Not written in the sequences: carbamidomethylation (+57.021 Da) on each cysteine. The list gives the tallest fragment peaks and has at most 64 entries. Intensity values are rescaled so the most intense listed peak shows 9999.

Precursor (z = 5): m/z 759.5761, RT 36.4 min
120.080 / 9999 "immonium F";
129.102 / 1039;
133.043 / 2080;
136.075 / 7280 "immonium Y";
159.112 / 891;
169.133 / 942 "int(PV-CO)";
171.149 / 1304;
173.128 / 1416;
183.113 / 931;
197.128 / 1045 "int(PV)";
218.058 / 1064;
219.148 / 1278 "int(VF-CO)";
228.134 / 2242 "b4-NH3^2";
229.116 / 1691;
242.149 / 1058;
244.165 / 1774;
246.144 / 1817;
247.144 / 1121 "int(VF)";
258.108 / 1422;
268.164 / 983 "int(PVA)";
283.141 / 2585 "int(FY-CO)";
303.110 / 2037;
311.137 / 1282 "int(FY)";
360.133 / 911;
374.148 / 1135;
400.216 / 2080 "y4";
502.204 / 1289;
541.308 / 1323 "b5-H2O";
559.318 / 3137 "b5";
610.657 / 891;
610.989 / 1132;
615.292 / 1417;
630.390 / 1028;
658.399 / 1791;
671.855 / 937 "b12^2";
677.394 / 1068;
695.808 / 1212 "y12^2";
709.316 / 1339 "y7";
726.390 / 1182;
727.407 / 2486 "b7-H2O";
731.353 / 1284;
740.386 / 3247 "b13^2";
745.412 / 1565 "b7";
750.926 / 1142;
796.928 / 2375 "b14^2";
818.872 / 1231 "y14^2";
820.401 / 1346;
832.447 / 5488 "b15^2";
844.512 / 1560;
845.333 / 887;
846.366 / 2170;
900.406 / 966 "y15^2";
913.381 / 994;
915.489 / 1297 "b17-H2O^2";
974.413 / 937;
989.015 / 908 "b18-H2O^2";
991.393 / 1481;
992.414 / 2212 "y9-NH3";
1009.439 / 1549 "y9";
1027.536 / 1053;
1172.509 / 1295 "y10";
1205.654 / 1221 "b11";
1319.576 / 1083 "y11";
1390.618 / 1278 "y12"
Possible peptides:
1. RTLTSVSVFVDHHLAPSFYFVAFYYHGDHPVAN (prob. 99%)
PTMs: none | Precursor error: -1.0 ppm | Matched intensity: 61% | Bond coverage: 15 of 32 | Neutral mass: 3792.844 Da | Peptide ends: one end was not made by the enzyme | Order not fixed by the main ion series: R1-S5, V6-S7, V8-D11, P16-F18, F20-V21, Y25-H26, G27-H29, P30-N33

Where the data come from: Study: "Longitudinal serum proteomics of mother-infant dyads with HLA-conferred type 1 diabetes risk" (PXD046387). Sample organism: Homo sapiens. Conditions of this sample: material: serum; clinical group: HLA-conferred type 1 diabetes risk; time: time of delivery. The enzyme used for digestion was trypsin. Acquisition: HCD on Q Exactive HF.